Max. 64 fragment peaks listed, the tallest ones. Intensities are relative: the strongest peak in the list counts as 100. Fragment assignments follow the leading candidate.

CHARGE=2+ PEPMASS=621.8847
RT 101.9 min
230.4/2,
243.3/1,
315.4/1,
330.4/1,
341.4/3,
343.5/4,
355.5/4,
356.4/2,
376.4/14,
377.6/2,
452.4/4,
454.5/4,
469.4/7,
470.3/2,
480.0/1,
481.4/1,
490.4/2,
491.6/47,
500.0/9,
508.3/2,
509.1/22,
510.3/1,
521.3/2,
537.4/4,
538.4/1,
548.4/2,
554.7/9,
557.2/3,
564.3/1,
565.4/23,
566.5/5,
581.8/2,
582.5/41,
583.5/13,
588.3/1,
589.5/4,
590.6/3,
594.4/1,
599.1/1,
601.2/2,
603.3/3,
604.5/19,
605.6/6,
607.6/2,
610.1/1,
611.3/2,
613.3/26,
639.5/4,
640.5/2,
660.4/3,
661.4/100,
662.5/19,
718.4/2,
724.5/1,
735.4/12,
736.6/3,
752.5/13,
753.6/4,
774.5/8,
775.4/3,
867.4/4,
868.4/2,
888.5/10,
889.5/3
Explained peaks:
376.4,y1
491.6,y2
604.5,y3
661.4,y4
774.5,y5
888.5,y6
509.1,y7 2+
469.4,b4
582.5,b5
639.5,b6
752.5,b7
867.4,b8
500.0,y7-H2O 2+
452.4,b4-NH3
735.4,b7-NH3
565.4,b5-NH3 or y8 2+
377.6,y1 isotope
470.3,b4 isotope
583.5,b5 isotope
605.6,y3 isotope
640.5,b6 isotope
662.5,y4 isotope
753.6,b7 isotope
775.4,y5 isotope
868.4,b8 isotope
889.5,y6 isotope
Best hit: LLQNIGIDK(tmt) [99%]
Modifications: a TMT 6/10/11-plex tag on K9 | Error: +0.2 ppm | Share of listed intensity explained: 77% | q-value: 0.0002 | Protein's organism: Mus musculus | Measured neutral mass: 1241.755 Da

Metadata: In terms of species, the sample is from Mus musculus. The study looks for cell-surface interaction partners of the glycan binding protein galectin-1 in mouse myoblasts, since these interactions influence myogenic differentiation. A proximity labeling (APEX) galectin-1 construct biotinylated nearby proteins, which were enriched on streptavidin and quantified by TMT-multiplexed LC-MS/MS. The sample was digested using trypsin. Acquired on Orbitrap Fusion with CID. Fragments were measured at unit resolution, so match them within 0.5 m/z.